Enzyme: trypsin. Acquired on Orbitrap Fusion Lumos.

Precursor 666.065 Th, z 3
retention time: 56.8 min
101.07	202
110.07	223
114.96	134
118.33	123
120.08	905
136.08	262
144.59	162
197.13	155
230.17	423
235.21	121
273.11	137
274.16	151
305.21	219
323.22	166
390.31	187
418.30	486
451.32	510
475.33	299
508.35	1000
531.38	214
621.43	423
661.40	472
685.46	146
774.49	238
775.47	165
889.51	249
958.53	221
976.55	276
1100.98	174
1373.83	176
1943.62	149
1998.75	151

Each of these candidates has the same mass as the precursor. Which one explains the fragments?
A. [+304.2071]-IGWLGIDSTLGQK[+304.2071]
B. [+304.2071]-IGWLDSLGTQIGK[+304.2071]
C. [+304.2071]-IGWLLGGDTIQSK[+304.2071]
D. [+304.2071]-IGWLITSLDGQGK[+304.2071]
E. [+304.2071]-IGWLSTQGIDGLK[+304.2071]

Answer: B, [+304.2071]-IGWLDSLGTQIGK[+304.2071]. Counting the matched b and y ions gives 5 for A, 9 for B, 5 for C, 6 for D and 6 for E.

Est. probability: 99%
What each peak is: y1+ at 451.32 | y2+ at 508.35 | y3+ at 621.43 | b1+ at 418.30 | b2+ at 475.33 | b3+ at 661.40 | b4+ at 774.49 | b5+ at 889.51 | b6+ at 976.55 | b6-H2O+ at 958.53 | a1+ at 390.31 | immonium Q at 101.07